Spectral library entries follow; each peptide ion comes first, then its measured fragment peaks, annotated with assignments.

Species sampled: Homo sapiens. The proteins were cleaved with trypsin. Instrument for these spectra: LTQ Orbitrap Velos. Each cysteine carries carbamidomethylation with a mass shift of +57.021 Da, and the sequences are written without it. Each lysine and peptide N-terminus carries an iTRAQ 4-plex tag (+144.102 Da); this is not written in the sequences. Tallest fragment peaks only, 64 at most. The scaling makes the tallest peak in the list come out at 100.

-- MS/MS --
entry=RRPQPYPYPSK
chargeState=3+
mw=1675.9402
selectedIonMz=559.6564
       idx         mz  Abundance        ion
-------------------------------------------
         1    475.303        100         y3
         2    444.288         73
         3    487.339         51
         4    291.217         45         y1
         5    449.265         42
         6    457.779         42
         7    735.422         41         y5
         8    766.932         38
         9    463.263         36   b6-NH3++
        10    553.984         28 prec-NH3+++
        11    444.533         27
        12    333.204         25   b4-NH3++
        13    702.884         22
        14    629.464         20
        15    971.693         20
        16    233.130         19 internal-PY-CO
        17    471.777         18       b6++
        18    381.731         18   b5-NH3++
        19    587.837         18
        20    145.109         17    tag ion
        21    638.368         17         y4
        22    665.403         15     b4-NH3
        23    378.250         14         y2
        24    858.607         13
        25    759.539         12
        26    444.598         12
        27    511.790         11   b7-NH3++
        28    925.520         10     b6-NH3
        29    261.125          9 internal-PY
        30    758.420          9
        31    341.718          9       b4++
        32    601.835          9       b8++
        33    429.808          9
        34    520.303          8       b7++
        35    163.120          8
        36    238.155          8       y3++
        37    553.652          8 prec-H2O+++
        38    258.195          7
        39    319.207          7
        40    593.322          7   b8-NH3++
        41    301.201          7
        42    579.325          6
        43    697.359          6
        44    390.248          6       b5++
        45    327.720          6
        46    436.805          6
        47    415.293          6
        48    228.184          6
        49    601.467          5
        50    367.734          5
        51    145.117          5
        52    688.881          5      y10++
        53    897.527          5
        54    175.120          4
        55    511.624          4
        56    486.351          4
        57    380.275          4
        58    110.072          4
        59    331.200          4
        60    230.200          4
        61    825.586          4
        62    226.121          4 internal-PQ
        63    523.521          4
        64    545.651          4
Confidence: 0.99

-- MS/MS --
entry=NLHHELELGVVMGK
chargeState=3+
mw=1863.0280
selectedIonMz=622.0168
       idx         mz  Abundance        ion
-------------------------------------------
         1    163.120        100
         2    388.204         80       b5++
         3    479.280         78         y3
         4    594.321         61       b9++
         5    110.072         58 H immonium
         6    509.261         54
         7    578.349         50         y4
         8    291.217         49         y1
         9    348.238         48         y2
        10    521.760         29
        11    734.440         26         y6
        12    378.249         22
        13    145.108         22    tag ion
        14    548.302         20
        15    706.427         20
        16    120.081         19
        17    444.273         17
        18    323.683         16       b4++
        19    444.601         16
        20    509.321         16
        21    565.811         16       b8++
        22    495.269         15
        23    481.307         15         a3
        24    491.334         15
        25    374.207         13
        26    175.120         13
        27    646.360         12         b4
        28    136.076         11
        29    430.750         11
        30    671.350         11
        31    444.527         11
        32    477.260         11
        33    775.400         10         b5
        34    519.273         10
        35    228.184          9
        36    451.249          9
        37    510.314          9
        38    677.420          8         y5
        39    632.361          8
        40    406.188          8
        41    388.267          8
        42    500.262          8   b7-H2O++
        43    704.402          8
        44    372.238          7         b2
        45    560.297          7
        46    602.371          7
        47    213.088          7
        48    102.055          7 E immonium
        49    571.626          7
        50    145.117          7
        51    413.241          6 internal-LELG
        52    711.895          6
        53    267.110          6 internal-HE
        54    309.685          6
        55    243.135          6 internal-EL
        56    445.750          6
        57    422.246          6
        58    847.528          6         y7
        59    810.446          5
        60    197.130          5
        61    585.314          5   b9-H2O++
        62    624.368          5
        63    404.301          5
        64    711.398          5
Confidence: 0.99

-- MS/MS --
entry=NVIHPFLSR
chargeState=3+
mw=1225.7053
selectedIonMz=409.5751
       idx         mz  Abundance        ion
-------------------------------------------
         1    291.215        100
         2    110.071         64 H immonium
         3    452.225         58
         4    438.228         49
         5    522.304         48         y4
         6    404.299         44
         7    619.356         34         y5
         8    163.118         33
         9    358.221         31         b2
        10    147.047         30
        11    471.305         29         b3
        12    175.119         27         y1
        13    509.264         25
        14    564.782         23
        15    429.088         22
        16    145.107         20    tag ion
        17    217.133         19
        18    550.785         19
        19    375.237         19         y3
        20    120.081         17 F immonium
        21    444.618         16
        22    446.201         15
        23    310.183         14       y5++
        24    259.152         12         b1
        25    245.128         12
        26    500.752         10
        27    443.310          9         a3
        28    591.806          8
        29    388.268          8
        30    444.269          8
        31    503.370          8
        32    667.436          7
        33    145.068          7
        34    246.194          6
        35    301.199          6
        36    129.055          6
        37    228.183          6
        38    262.150          6         y2
        39    655.366          5
        40    179.998          5
        41    145.117          5
        42    158.092          5     y1-NH3
        43    378.692          5
        44    330.166          5
        45    458.279          5
        46    226.119          5
        47    136.076          5
        48    642.296          4
        49    195.158          4
        50    572.329          4
        51    281.202          4
        52    445.639          4
        53    331.174          4
        54    330.227          4         a2
        55    614.402          4
        56    683.368          4
        57    608.371          4
        58    334.224          4
        59    402.246          4
        60    444.534          4
        61    245.685          4
        62    230.199          4
        63    430.256          4
        64    444.430          3
Confidence: 0.99

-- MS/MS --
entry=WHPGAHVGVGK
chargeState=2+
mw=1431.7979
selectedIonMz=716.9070
       idx         mz  Abundance        ion
-------------------------------------------
         1    504.329        100         y4
         2    348.238         64         y2
         3    331.190         50         b1
         4    603.397         46         y5
         5    110.072         46 H immonium
         6    363.179         45 internal-HPGA
         7    145.108         45    tag ion
         8    291.216         29         y1
         9    335.184         26
        10    444.290         25
        11    519.269         20 internal-PGAHVG
        12    462.247         19 internal-PGAHV
        13    434.253         18
        14    444.238         18
        15    235.120         16 internal-HP
        16    447.307         16         y3
        17    444.506         16
        18    274.131         15
        19    468.250         14         b2
        20    740.456         14         y6
        21    965.569         14         y9
        22    145.117         13
        23    237.136         12 internal-HV
        24    440.255         12         a2
        25    618.335         10
        26    163.119         10
        27    303.195         10         a1
        28    266.126         10 internal-GAH
        29    491.274         10
        30    209.141         10 internal-HV-CO
        31    469.293          9
        32    590.341          9
        33    444.561          8
        34    319.139          7
        35    868.514          7         y8
        36    616.381          7
        37    294.121          6
        38    811.494          6         y7
        39    209.104          6 internal-AH
        40    365.196          6 internal-GAHV
        41    693.368          6         b5
        42    501.260          5
        43    542.813          5
        44    228.184          5
        45    190.098          5
        46    324.147          5
        47    345.168          4
        48    483.288          4       y9++
        49    370.732          4       y6++
        50    444.411          4
        51    226.119          4 internal-PGA
        52    181.109          4 internal-AH-CO
        53    675.361          4
        54    301.200          4
        55    422.216          4
        56    585.385          4
        57    393.220          3 internal-HVGV
        58    308.174          3 internal-AHV
        59    502.321          3
        60    346.235          3
        61    420.201          3
        62    521.285          3
        63    694.363          3 b5 isotope
        64    295.200          3
Confidence: 0.99

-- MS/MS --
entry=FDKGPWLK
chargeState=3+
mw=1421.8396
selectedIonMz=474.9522
       idx         mz  Abundance        ion
-------------------------------------------
         1    639.877        100
         2    508.829         80       y6++
         3    291.215         68         y1
         4    404.299         40         y2
         5    496.284         37
         6    407.205         26         b2
         7    368.715         25       b4++
         8    145.108         24    tag ion
         9    744.453         23         y5
        10    566.342         18       y7++
        11    687.431         18         y4
        12    590.379         16         y3
        13    340.205         15       b3++
        14    510.282         13       b6++
        15    473.288         12
        16    872.547         12
        17    639.377         11
        18    110.071          9
        19    638.877          8
        20    637.385          8
        21   1134.642          7
        22    436.242          7
        23    535.299          7
        24    163.119          7
        25    292.179          7         b1
        26    575.828          6
        27    508.329          6
        28    228.183          6
        29    403.245          6
        30    507.829          6
        31    145.116          6
        32    851.435          6
        33    488.287          5
        34    495.784          5
        35    120.081          5 F immonium
        36    592.321          5
        37    367.262          5
        38    187.144          5
        39    567.329          5
        40    630.872          5
        41    736.424          4         b4
        42    847.460          4
        43    245.128          4
        44    417.242          4       b5++
        45    282.167          4
        46    354.718          4
        47    422.251          4
        48    136.076          4
        49    495.285          4
        50    875.455          4
        51    620.433          4
        52    733.520          4
        53    552.826          4
        54    726.445          4
        55    175.119          4
        56    217.133          3
        57    988.546          3
        58    617.323          3
        59    587.849          3
        60    344.220          3       y4++
        61    264.182          3         a1
        62    301.199          3
        63    585.362          3
        64    341.161          3 internal-GPW
Confidence: 0.99